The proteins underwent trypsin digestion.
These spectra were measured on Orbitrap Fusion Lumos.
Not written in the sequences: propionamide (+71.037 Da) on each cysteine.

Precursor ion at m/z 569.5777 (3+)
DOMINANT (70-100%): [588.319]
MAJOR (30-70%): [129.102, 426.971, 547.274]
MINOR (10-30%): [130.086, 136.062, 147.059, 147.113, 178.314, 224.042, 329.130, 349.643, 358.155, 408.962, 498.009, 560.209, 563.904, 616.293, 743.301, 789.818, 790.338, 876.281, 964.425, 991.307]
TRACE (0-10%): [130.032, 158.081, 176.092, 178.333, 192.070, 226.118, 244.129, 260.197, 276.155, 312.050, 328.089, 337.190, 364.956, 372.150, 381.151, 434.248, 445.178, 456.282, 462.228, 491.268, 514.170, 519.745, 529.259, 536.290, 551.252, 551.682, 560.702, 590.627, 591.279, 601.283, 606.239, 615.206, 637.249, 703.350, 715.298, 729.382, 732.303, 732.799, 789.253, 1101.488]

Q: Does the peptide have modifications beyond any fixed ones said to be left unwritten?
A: No.

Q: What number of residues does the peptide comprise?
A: It has 14 residues.

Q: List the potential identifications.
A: KDGCMHCSDPGCLK - very strong

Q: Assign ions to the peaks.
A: 588.32: y(5), 129.10: y(1)-H2O, 560.21: b(9)^2, 789.82: y(13)^2, 964.43: y(8), 147.11: y(1), 563.90: precursor-NH3^3, 329.13: int. PGC, 743.30: b(6), 130.09: y(1)-NH3, 732.80: y(12)^2 isotope, 637.25: b(11)^2, 434.25: y(3), 491.27: y(4), 551.25: y(9)^2, 732.30: y(12)^2, 244.13: b(2), 1101.49: y(9), 703.35: y(6), 514.17: int. HCSD, 606.24: b(5), 226.12: b(2)-H2O, 372.15: b(6)^2, 260.20: y(2)

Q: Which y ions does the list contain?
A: y1, y2, y3, y4, y5, y6, y8, y9, y12 and y13.

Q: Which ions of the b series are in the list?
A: b2, b5, b6, b9 and b11.